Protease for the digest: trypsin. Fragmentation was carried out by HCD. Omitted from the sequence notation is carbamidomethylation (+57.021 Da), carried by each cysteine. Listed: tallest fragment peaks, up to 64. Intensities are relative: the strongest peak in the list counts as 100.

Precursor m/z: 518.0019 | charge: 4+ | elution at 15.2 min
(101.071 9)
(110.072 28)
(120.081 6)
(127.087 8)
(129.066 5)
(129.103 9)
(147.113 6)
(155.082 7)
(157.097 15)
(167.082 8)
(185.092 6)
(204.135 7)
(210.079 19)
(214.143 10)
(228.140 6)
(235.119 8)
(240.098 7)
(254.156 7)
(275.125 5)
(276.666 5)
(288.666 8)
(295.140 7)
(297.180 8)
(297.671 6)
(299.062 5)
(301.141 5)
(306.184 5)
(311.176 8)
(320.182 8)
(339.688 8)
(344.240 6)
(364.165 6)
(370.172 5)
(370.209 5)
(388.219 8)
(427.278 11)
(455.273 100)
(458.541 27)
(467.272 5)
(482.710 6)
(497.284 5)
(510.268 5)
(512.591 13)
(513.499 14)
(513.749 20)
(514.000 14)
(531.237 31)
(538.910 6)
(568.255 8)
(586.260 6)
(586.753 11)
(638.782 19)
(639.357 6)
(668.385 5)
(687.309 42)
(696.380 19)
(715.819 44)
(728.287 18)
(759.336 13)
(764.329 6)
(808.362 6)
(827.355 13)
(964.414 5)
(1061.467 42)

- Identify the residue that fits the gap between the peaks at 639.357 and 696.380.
  The spacing comes out at 57.023. That corresponds to glycine (G), residue mass 57.021.

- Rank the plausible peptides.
  VRAQPSGPSQPHVCGFCGK (prob. 99%)

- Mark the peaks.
  147.113 is y1, 204.135 is y2, 364.165 is y3, 568.255 is y5, 728.287 is y6, 827.355 is y7, 964.414 is y8, 482.710 is y8^2, 1061.467 is y9, 531.237 is y9^2, 638.782 is y11^2, 687.309 is y12^2, 458.541 is y12^3, 715.819 is y13^2, 759.336 is y14^2, 538.910 is y15^3, 455.273 is b4, 228.140 is b4^2, 276.666 is b5^2, 639.357 is b6, 320.182 is b6^2, 696.380 is b7, 129.103 is y1-H2O, 586.753 is y10-NH3^2, 311.176 is b6-H2O^2, 339.688 is b7-H2O^2, 427.278 is a4, 668.385 is a7, 513.499 is prec-H2O^4, 513.749 is prec-NH3^4, 127.087 is int(GP-CO), 155.082 is int(GP), 157.097 is int(PS-CO), 167.082 is int(PS-H2O), 185.092 is int(PS), 235.119 is int(PH), 370.172 is int(QPSG), 101.071 is imm Q, 110.072 is imm H, 120.081 is imm F, 514.000 is prec-NH3^4 M+1